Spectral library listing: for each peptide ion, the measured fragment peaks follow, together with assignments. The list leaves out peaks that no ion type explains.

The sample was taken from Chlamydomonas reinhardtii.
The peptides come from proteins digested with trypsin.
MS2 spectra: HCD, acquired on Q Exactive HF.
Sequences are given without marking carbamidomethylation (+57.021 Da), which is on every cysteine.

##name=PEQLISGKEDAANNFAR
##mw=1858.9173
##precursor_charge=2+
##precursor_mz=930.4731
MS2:
355.161 = 100 = b3 | 1279.601 = 56 = y12 | 227.103 = 46 = b2 | 175.119 = 38 = y1 | 763.383 = 35 = y7 | 468.245 = 24 = b4 | 1392.693 = 21 = y13 | 1192.570 = 21 = y11 | 199.108 = 19 = a2 | 258.109 = 14 = int. EQ |
440.250 = 14 = a4 | 1007.457 = 14 = y9 | 240.098 = 13 = int. EQ-H2O | 214.155 = 12 = int. QL-CO | 1505.774 = 11 = y14 | 158.092 = 10 = y1-NH3 | 878.408 = 10 = y8 | 507.265 = 10 = y4 | 337.152 = 9 = b3-H2O | 327.168 = 8 = a3 |
242.150 = 7 = int. QL | 692.347 = 6 = y6 | 1375.656 = 6 = y13-NH3 | 186.124 = 5 = int. GK | 604.278 = 5 = y5-NH3
//
Est. probability: 99%

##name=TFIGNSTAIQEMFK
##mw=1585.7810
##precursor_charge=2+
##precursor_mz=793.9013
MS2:
221.128 = 100 = a2 | 120.081 = 40 = imm. F | 249.123 = 33 = b2 | 129.102 = 13 = y1-H2O | 147.113 = 13 = y1 | 294.181 = 9 = y2 | 130.086 = 9 = y1-NH3 | 665.297 = 6 = y5-NH3 | 554.263 = 6 = y4 | 866.447 = 5 = y7 |
371.191 = 5 = int. IQE | 682.316 = 4 = y5 | 425.220 = 4 = y3 | 1054.519 = 4 = y9 | 313.188 = 3 = int. AIQ
//
Est. probability: 99%

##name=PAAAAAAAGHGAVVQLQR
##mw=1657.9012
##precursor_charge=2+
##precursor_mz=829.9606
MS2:
240.134 = 100 = b3 | 311.170 = 70 = b4 | 169.097 = 67 = b2 | 382.208 = 49 = b5 | 1135.630 = 49 = y11 | 1064.601 = 48 = y10 | 285.155 = 47 = int. AAAA | 870.517 = 45 = y8 | 1206.664 = 45 = y12 | 175.119 = 43 = y1 |
1277.703 = 41 = y13 | 453.247 = 34 = b6 | 354.212 = 29 = a5 | 141.102 = 27 = a2 | 1348.742 = 24 = y14 | 283.177 = 21 = a4 | 143.081 = 18 = int. AA | 214.118 = 18 = int. AAA | 228.135 = 18 = int. VQ | 1007.571 = 16 = y9 |
1419.786 = 16 = y15 | 524.282 = 15 = b7 | 115.087 = 15 = int. AA-CO | 242.150 = 13 = int. QL | 425.251 = 12 = a6 | 158.092 = 11 = y1-NH3 | 171.113 = 9 = int. AV | 143.117 = 7 = int. AV-CO | 327.203 = 7 = int. VVQ
//
Est. probability: 99%

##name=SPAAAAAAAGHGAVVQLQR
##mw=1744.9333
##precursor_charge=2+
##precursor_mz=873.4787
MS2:
175.119 = 100 = y1 | 256.129 = 64 = b3 | 1064.593 = 57 = y10 | 1206.677 = 53 = y12 | 1277.716 = 52 = y13 | 1135.635 = 46 = y11 | 327.167 = 43 = b4 | 185.092 = 43 = b2 | 398.205 = 39 = b5 | 870.516 = 38 = y8 |
240.135 = 36 = int. PAA | 469.241 = 32 = b6 | 169.097 = 31 = int. PA | 1348.727 = 30 = y14 | 311.170 = 29 = int. PAAA | 1419.783 = 28 = y15 | 214.118 = 26 = int. AAA | 158.092 = 26 = y1-NH3 | 380.193 = 25 = b5-H2O | 238.119 = 23 = b3-H2O |
451.229 = 23 = b6-H2O | 171.112 = 21 = int. AV | 382.208 = 21 = int. PAAAA | 157.097 = 20 = a2 | 285.156 = 18 = int. AAAA | 299.171 = 14 = a4 | 1007.566 = 14 = y9 | 143.081 = 13 = int. AA | 522.266 = 13 = b7-H2O | 540.275 = 13 = b7 |
370.210 = 12 = a5 | 228.134 = 12 = a3 | 441.247 = 12 = a6 | 643.385 = 11 = y5
//
Est. probability: 99%

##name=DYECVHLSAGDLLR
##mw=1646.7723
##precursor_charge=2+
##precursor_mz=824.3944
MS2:
175.119 = 100 = y1 | 251.102 = 86 = a2 | 981.542 = 52 = y9 | 136.075 = 51 = imm. Y | 279.097 = 47 = b2 | 401.289 = 43 = y3 | 731.409 = 38 = y7 | 133.043 = 31 = imm. C(cam) | 844.490 = 27 = y8 | 158.092 = 26 = y1-NH3 |
251.148 = 24 = int. HL | 271.176 = 24 = y2-NH3 | 408.142 = 22 = b3
//
Est. probability: 99%